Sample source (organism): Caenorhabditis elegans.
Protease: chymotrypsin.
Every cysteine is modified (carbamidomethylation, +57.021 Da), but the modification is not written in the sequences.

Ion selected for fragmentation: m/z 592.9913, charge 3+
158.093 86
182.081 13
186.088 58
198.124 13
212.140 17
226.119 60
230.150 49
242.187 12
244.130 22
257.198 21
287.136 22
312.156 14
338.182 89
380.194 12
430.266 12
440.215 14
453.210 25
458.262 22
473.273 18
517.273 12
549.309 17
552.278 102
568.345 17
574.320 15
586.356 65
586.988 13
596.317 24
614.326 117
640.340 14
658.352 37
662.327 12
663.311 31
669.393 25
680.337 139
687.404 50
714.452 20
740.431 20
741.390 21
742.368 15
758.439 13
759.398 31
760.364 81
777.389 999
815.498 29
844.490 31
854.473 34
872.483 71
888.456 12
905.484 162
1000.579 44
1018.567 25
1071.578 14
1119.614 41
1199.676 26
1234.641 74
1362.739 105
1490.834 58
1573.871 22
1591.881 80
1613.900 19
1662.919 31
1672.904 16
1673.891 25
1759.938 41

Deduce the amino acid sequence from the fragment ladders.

The precursor is at m/z 592.9913, its charge is 3+, and its neutral mass is 1775.952 Da.

y-ion series, C-terminus onward, starting at 19.018 (water plus a proton):
y1 182.081: +163.063 = Y
y2 338.182: +156.101 = R
y3 453.210: +115.028 = D
y4 552.278: +99.068 = V
y5 680.337: +128.059 = Q
y6 777.389: +97.052 = P
y7 905.484: +128.095 = K
y8 1018.567: +113.083 = L/I
y9 1119.614: +101.047 = T
y10 1234.641: +115.027 = D
y11 1362.739: +128.098 = K
y12 1490.834: +128.095 = K
y13 1591.881: +101.047 = T
y14 1662.919: +71.038 = A
Last y -> MH+ (whole peptide): 114.04 = N

b ladder as read from the N-terminus, with a proton (1.007) as the base:
b2 186.088: +185.081 = a gap (could be A + N, or G + Q, in either order)
b3 287.136: +101.048 = T
b(n) 658.352: +371.216 = a gap that this step does not resolve
b(n) 759.398: +101.046 = T
b(n) 872.483: +113.085 = L/I
b(n) 1000.579: +128.096 = K

Match: NATKKDTIKPQVDRY, calculated mass 1775.953 Da. These steps cannot tell L from I.

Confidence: high, 99%
Ion assignments: 777.389 y6, 905.484 y7, 680.337 y5, 1362.739 y11, 552.278 y4, 338.182 y2, 158.093 a2, 760.364 y6-NH3, 1591.881 y13, 1234.641 y10, 872.483 b8, 226.119 internal PQ, 186.088 b2, 1490.834 y12, 230.150 internal TK, 1000.579 b9, 1119.614 y9, 658.352 b6, 854.473 b8-H2O, 844.490 a8, 759.398 b7, 663.311 y5-NH3, 1662.919 y14, 1018.567 y8, 453.210 y3, 596.317 internal PQVDR, 244.130 internal KD, 1573.871 y13-H2O, 287.136 b3, 458.262 internal KDTI, 741.390 b7-H2O, 257.198 internal KK, 473.273 internal TKKD, 212.140 internal TK-H2O, 742.368 b7-NH3, 640.340 b6-H2O, 440.215 internal PQVD, 198.124 internal PQ-CO, 182.081 y1, 586.988 precursor-H2O^3+, 380.194 y6-H2O^2+, 662.327 y5-H2O, 242.187 internal IK, 888.456 y7-NH3